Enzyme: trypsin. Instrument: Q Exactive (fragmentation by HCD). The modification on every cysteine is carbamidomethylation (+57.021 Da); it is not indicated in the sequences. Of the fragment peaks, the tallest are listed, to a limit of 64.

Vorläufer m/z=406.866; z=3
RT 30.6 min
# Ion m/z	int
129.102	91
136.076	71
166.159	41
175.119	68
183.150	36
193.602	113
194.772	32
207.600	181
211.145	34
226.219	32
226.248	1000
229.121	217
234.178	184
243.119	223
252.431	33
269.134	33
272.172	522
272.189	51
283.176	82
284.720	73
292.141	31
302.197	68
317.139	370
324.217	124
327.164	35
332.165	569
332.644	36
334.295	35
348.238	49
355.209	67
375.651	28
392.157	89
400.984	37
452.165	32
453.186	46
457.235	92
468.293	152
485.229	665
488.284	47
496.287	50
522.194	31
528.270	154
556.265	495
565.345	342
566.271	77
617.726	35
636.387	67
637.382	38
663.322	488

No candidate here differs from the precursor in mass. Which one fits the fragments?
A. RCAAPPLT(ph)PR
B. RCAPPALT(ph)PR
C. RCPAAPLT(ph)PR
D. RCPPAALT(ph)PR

Best fit: C
Match counts for b and y ions: 9 for A, 8 for B, 12 for C and 7 for D.

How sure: very high
Peak labels:
  175.119 y1
  272.172 y2
  453.186 y3
  566.271 y4
  663.322 y5
  332.165 y5^2
  317.139 b2
  207.600 b3^2
  485.229 b4
  243.119 b4^2
  556.265 b5
  327.164 b6^2
  355.209 y3-98
  468.293 y4-98
  565.345 y5-98
  283.176 y5-98^2
  636.387 y6-98
  457.235 a4
  528.270 a5
  183.150 internal PL-28
  211.145 internal PL
  392.157 internal PLT(ph)